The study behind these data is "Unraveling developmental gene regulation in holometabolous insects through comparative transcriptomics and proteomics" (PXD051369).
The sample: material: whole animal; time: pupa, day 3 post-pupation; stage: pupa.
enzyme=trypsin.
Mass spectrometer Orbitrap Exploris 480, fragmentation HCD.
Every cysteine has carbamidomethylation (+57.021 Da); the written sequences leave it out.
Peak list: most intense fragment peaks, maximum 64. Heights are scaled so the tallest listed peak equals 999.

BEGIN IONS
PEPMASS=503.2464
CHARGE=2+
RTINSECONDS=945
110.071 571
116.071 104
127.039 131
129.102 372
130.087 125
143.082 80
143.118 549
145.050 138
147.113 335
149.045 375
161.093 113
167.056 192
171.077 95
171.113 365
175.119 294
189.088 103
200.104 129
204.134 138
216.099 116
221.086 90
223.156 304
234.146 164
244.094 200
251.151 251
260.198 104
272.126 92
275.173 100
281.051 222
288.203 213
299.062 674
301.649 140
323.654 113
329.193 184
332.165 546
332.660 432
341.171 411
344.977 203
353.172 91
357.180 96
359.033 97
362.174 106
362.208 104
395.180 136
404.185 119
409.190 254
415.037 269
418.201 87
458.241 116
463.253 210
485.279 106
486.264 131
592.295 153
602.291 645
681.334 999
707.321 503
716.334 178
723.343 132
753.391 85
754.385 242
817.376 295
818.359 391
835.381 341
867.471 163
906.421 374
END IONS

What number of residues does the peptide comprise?
Residues: 10.

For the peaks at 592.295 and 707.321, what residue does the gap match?
They sit 115.026 apart, and that matches aspartate (D) (residue mass 115.027).

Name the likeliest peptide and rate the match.
VAQDETGASK, very strong, 99%

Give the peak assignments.
- 143.118: a2
- 707.321: y7
- 818.359: y8-NH3
- 906.421: y9
- 129.102: y1-H2O
- 171.113: b2
- 835.381: y8
- 147.113: y1
- 817.376: y8-H2O
- 409.190: y8-H2O 2+
- 463.253: y5
- 234.146: y2
- 592.295: y6
- 130.087: y1-NH3
- 216.099: GAS internal
- 362.208: y4

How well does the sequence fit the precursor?
The computed m/z is 503.2460; the error is therefore +0.8 ppm.